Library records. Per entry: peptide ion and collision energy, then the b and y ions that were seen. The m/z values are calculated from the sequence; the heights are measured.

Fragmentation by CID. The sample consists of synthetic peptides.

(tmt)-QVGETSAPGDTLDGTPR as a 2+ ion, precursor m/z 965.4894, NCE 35
358.2288:190 [b1]
430.2408:639 [y4]
457.2972:150 [b2]
466.2276:20 [y9++]
514.3187:60 [b3]
545.2678:30 [y5]
643.3613:270 [b4]
644.3124:30 [y13++]
658.3519:30 [y6]
744.4089:160 [b5]
759.3995:869 [y7]
831.4410:270 [b6]
874.4265:100 [y8]
902.4781:629 [b7]
931.4479:30 [y9]
999.5308:10 [b8]
1028.5007:679 [y10]
1056.5522:30 [b9]
1099.5378:140 [y11]
1171.5792:829 [b10]
1186.5698:170 [y12]
1272.6270:30 [b11]
1287.6176:270 [y13]
1385.7109:50 [b12]
1416.6602:40 [y14]
1473.6816:310 [y15]
1500.7379:999 [b13]
1557.7594:20 [b14]
1572.7500:270 [y16]
1658.8071:70 [b15]
1755.8599:20 [b16]

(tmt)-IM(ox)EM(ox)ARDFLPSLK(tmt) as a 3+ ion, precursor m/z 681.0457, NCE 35
376.2757:22 [y1]
554.7701:22 [b7++]
628.3043:22 [b8++]
638.3848:999 [y9++]
673.4446:43 [y4]
933.5970:22 [y6]

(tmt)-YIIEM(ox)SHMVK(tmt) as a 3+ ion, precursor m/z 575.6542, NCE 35
372.2254:240 [y4++]
376.2757:470 [y1]
393.2336:40 [b1]
415.7414:40 [y5++]
475.3441:999 [y2]
489.2591:160 [y6++]
506.3176:70 [b2]
560.2889:629 [b7++]
606.3846:839 [y3]
610.3224:40 [y8++]
619.4017:150 [b3]
625.8092:430 [b8++]
666.8645:60 [y9++]
675.3434:250 [b9++]
743.4435:90 [y4]
748.4443:370 [b4]
830.4756:50 [y5]
895.4797:120 [b5]
982.5117:150 [b6]

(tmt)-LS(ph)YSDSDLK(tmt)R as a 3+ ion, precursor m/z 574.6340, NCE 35
175.1190:20 [y1]
323.2341:509 [y3++]
343.2543:30 [b1]
424.2636:999 [y5++]
481.7770:60 [y6++]
510.2526:40 [b2]
525.2931:80 [y7++]
532.3768:30 [y2]
606.8247:370 [y8++]
673.3160:20 [b3]
690.3239:30 [y9++]
760.3480:20 [b4]
774.3915:40 [b9++]
875.3749:150 [b5]
1077.4340:50 [b7]

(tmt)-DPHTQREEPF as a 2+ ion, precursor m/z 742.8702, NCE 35
263.1390:40 [y2]
345.1971:749 [b1]
392.1816:10 [y3]
403.1956:20 [y6++]
404.7112:20 [b5++]
442.2499:20 [b2]
453.7194:30 [y7++]
482.7617:40 [b6++]
521.2242:20 [y4]
522.2489:20 [y8++]
547.2830:110 [b7++]
570.7753:80 [y9++]
579.3088:80 [b3]
611.8043:679 [b8++]
660.3307:180 [b9++]
677.3253:160 [y5]
680.3565:100 [b4]
805.3839:20 [y6]
808.4151:20 [b5]
906.4316:60 [y7]
1043.4905:20 [y8]
1093.5588:10 [b7]
1140.5432:999 [y9]
1222.6014:40 [b8]

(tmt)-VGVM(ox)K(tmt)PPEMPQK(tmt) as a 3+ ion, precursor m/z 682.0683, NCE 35
301.1972:200 [y3++]
329.2386:400 [b1]
376.2757:400 [y1]
485.3285:200 [b3]
495.3145:400 [b5++]
504.3343:400 [y2]
528.2915:200 [y7++]
601.3871:999 [y3]
632.3639:200 [b4]
656.8886:799 [b8++]
722.4088:799 [b9++]
732.4276:400 [y4]
780.4381:400 [y9++]
829.9724:599 [y10++]
858.4831:599 [y11++]
1055.5757:200 [y7]

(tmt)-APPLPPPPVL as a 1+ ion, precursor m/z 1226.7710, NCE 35
425.2758:100 [y4]
522.3286:60 [y5]
608.3969:220 [b4]
619.3813:470 [y6]
705.4497:40 [b5]
732.4655:20 [y7]
926.5710:999 [y9]
1095.6764:70 [b9]

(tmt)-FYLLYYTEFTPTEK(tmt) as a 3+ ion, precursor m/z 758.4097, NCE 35
352.2130:143 [y4++]
376.2757:321 [y1]
377.2386:89 [b1]
402.7369:36 [y5++]
476.2711:36 [y6++]
505.3183:125 [y2]
540.3019:36 [b2]
540.7924:18 [y7++]
591.3162:54 [y8++]
606.3660:125 [y3]
653.3860:678 [b3]
672.8479:107 [y9++]
703.4188:999 [y4]
766.4701:71 [b4]
804.4664:285 [y5]
929.5334:232 [b5]
948.9952:54 [y13++]
951.5349:89 [y6]
1092.5967:89 [b6]
1193.6444:36 [b7]
1322.6870:71 [b8]
1469.7554:36 [b9]
1570.8031:54 [b10]

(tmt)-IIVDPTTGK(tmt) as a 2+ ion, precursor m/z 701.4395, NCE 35
343.2543:130 [b1]
376.2757:30 [y1]
433.2972:30 [y2]
456.3383:150 [b2]
534.3448:30 [y3]
555.4067:120 [b3]
635.3926:10 [y4]
670.4337:999 [b4]
732.4453:949 [y5]
847.4723:130 [y6]
868.5341:10 [b6]
946.5406:120 [y7]
1059.6248:130 [y8]

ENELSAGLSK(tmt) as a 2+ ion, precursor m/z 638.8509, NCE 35
244.0928:20 [b2]
373.1354:50 [b3]
376.2757:500 [y1]
452.7869:30 [y7++]
463.3078:999 [y2]
486.2195:80 [b4]
517.3082:30 [y8++]
573.2515:90 [b5]
574.3297:40 [y9++]
576.3918:170 [y3]
633.4133:400 [y4]
644.2886:20 [b6]
701.3101:70 [b7]
704.4504:290 [y5]
791.4824:330 [y6]
814.3941:300 [b8]
901.4261:160 [b9]
904.5665:60 [y7]
1033.6091:10 [y8]

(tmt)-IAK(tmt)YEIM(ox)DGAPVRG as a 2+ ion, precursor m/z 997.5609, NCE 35
336.1772:10 [y7++]
343.2543:30 [b1]
414.2914:20 [b2]
428.2616:40 [y4]
499.2987:20 [y5]
556.3202:999 [y6]
662.3910:50 [b7++]
671.3471:40 [y7]
719.9044:20 [b8++]
748.4152:20 [b9++]
771.5493:80 [b3]
783.9337:30 [b10++]
790.9188:20 [y12++]
818.3825:20 [y8]
826.4374:70 [y13++]
881.9943:10 [b12++]
931.4666:70 [y9]
934.6126:360 [b4]
960.0449:90 [b13++]
1063.6552:130 [b5]
1176.7393:60 [b6]
1223.5725:40 [y11]
1323.7747:20 [b7]
1438.8016:390 [b8]
1566.8602:30 [b10]
1580.8304:10 [y12]
1651.8676:20 [y13]

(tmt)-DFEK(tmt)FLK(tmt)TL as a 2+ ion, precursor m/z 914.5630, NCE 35
345.1971:100 [b1]
492.2656:20 [b2]
563.3209:10 [b5++]
590.4075:100 [y3]
604.4125:130 [y6++]
619.8629:20 [b6++]
621.3082:70 [b3]
668.9338:20 [y7++]
703.4915:60 [y4]
742.4681:999 [y8++]
798.4918:609 [b7++]
849.0157:130 [b8++]
850.5599:110 [y5]
978.5660:80 [b4]
1125.6345:90 [b5]
1207.8179:80 [y6]
1238.7185:100 [b6]
1336.8605:20 [y7]
1483.9288:50 [y8]

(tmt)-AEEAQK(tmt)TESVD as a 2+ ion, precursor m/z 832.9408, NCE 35
301.2073:40 [b1]
430.2499:120 [b2]
518.2796:20 [y7++]
550.2355:60 [y5]
553.7982:10 [y8++]
558.3267:190 [b6++]
559.2925:250 [b3]
608.8505:190 [b7++]
618.3195:10 [y9++]
630.3297:120 [b4]
673.3718:849 [b8++]
682.8408:90 [y10++]
716.8878:789 [b9++]
758.3882:220 [b5]
766.4221:999 [b10++]
907.4934:100 [y6]
1035.5520:60 [y7]
1106.5891:190 [y8]
1115.6461:30 [b6]
1216.6937:30 [b7]
1235.6317:80 [y9]
1345.7363:30 [b8]
1364.6743:70 [y10]

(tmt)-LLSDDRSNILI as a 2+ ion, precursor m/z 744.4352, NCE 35
245.1860:10 [y2]
343.2543:170 [b1]
456.3383:140 [b2]
465.2663:70 [b6++]
473.2536:20 [y8++]
508.7823:20 [b7++]
543.3704:70 [b3]
565.8038:160 [b8++]
622.3458:280 [b9++]
658.3973:939 [b4]
678.8879:999 [b10++]
715.4461:370 [y6]
773.4243:310 [b5]
830.4730:819 [y7]
929.5254:20 [b6]
945.5000:40 [y8]
1032.5320:150 [y9]
1130.6003:20 [b8]
1145.6161:210 [y10]
1243.6843:30 [b9]